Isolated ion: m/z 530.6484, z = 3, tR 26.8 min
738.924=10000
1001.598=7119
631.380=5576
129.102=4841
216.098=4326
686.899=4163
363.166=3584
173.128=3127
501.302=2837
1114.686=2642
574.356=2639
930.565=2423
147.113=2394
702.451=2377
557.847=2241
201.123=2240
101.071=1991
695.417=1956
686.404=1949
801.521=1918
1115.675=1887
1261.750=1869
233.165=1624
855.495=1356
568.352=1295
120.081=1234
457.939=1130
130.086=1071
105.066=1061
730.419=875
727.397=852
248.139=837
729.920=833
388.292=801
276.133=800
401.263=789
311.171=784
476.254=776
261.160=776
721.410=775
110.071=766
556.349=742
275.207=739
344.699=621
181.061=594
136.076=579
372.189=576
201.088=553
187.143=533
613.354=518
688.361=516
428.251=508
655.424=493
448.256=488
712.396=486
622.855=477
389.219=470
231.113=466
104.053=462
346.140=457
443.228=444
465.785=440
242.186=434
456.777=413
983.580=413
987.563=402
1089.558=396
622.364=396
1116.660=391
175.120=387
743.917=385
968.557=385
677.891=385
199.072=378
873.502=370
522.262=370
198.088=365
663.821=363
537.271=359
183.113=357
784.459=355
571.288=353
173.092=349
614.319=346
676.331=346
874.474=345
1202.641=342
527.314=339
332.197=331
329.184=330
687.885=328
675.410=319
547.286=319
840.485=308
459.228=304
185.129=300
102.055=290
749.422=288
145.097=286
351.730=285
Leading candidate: ISQFIAEVKGELKK
Probability correct: 99%
Modified residues: none; Formula: C73H124N18O21; Error: +2.8 ppm; Matched intensity: 77%; Source protein: Preprotein translocase, SecE subunit (Amuc_1047, B2UQY8); Taxon: Akkermansia muciniphila; Order not shown by the fragments: G10-E11
Explained peaks: y13(2+) 738.924, y9 1001.598, y11(2+) 631.380, y1-H2O 129.102, SQ internal 216.098, y12-NH3(2+) 686.899, SQF internal 363.166, a2 173.128, y9(2+) 501.302, y10 1114.686, y5 574.356, y8 930.565, y1 147.113, y6 702.451, y10(2+) 557.847, b2 201.123, immonium Q 101.071, y12-H2O(2+) 686.404, y7 801.521, y11 1261.750, FI-CO internal 233.165, immonium F 120.081, y1-NH3 130.086, y13-NH3(2+) 730.419, QF-CO internal 248.139, y13-H2O(2+) 729.920, y3 388.292, QF internal 276.133, y7(2+) 401.263, b3-H2O 311.171, b4 476.254, FI internal 261.160, y5-H2O 556.349, y2 275.207, AE internal 201.088, AEVK internal 428.251, a4 448.256, QFI internal 389.219, y8(2+) 465.785, LK internal 242.186, y8-H2O(2+) 456.777, y9-H2O 983.580, SQ-H2O internal 198.088, b2-H2O 183.113, AE-CO internal 173.092, b11 1202.641, FIA internal 332.197, b3 329.184, b4-NH3 459.228, IA internal 185.129, immonium E 102.055, y6(2+) 351.730

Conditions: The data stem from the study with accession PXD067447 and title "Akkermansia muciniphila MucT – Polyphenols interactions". organism=Akkermansia muciniphila ATCC BAA-835. Digestion was done with trypsin. Mass spectrometer Orbitrap Exploris 480, fragmentation HCD.